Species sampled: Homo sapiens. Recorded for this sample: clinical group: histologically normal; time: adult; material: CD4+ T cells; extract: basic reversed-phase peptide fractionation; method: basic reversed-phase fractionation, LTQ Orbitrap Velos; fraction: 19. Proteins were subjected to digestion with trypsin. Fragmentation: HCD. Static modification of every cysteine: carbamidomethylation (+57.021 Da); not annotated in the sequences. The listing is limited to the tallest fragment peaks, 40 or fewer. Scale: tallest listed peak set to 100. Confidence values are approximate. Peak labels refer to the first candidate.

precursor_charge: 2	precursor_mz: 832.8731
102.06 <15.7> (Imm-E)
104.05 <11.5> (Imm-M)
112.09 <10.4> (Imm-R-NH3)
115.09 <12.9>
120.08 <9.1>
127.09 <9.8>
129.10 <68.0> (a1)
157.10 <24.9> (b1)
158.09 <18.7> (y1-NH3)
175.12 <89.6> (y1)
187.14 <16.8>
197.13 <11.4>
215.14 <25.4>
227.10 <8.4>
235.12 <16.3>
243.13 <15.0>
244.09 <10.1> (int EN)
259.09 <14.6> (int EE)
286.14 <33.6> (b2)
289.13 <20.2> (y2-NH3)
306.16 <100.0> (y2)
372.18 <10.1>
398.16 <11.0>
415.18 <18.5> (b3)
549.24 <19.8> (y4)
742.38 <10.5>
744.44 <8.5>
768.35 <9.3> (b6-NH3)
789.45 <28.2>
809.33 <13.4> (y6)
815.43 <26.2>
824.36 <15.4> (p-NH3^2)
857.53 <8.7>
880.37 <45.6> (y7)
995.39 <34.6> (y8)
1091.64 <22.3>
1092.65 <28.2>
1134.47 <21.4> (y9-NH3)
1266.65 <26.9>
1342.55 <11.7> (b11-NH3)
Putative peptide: [Carbamyl]-IEEVRDAMENEMR
Match confidence: very high
Modifications: carbamylation on the N-terminus
Formula: C65H109N21O26S2
Precursor error: +1.3 ppm
Bond coverage: 9 of 12
Protein match: MICOS complex subunit MIC60 (IMMT, Q16891)
Taxon: Homo sapiens